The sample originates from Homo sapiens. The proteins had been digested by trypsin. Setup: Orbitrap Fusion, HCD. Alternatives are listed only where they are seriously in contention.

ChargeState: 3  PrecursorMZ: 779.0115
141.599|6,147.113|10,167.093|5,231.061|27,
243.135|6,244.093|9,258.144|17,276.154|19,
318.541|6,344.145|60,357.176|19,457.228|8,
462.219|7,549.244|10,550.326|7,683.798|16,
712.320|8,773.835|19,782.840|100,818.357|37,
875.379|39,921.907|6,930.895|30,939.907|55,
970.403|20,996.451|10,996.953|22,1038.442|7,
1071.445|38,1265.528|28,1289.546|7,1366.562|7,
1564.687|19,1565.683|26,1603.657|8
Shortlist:
1) DDIIENAPTTH[Carbamidomethyl]TEEYSGEEK (90%)
Elemental formula: C97H147N25O42 | Precursor mass error: -0.4 ppm | Matched intensity: 93% | Bonds covered: 15 of 19 | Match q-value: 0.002 | Residues the ladder does not order: P8-T9, G17-E18
Fragment assignments: 147.113 (y1), 276.154 (y2), 462.219 (y4), 549.244 (y5), 712.320 (y6), 970.403 (y8), 1071.445 (y9), 1265.528 (y10), 1366.562 (y11), 683.798 (y11^2), 1564.687 (y13), 782.840 (y13^2), 818.357 (y14^2), 875.379 (y15^2), 939.907 (y16^2), 996.451 (y17^2), 231.061 (b2), 344.145 (b3), 457.228 (b4), 258.144 (y2-18), 773.835 (y13-18^2), 930.895 (y16-18^2), 243.135 (int(IE)), 244.093 (int(EN)), 357.176 (int(IEN)), 996.953 (y17^2 isotope), 1565.683 (y13 isotope)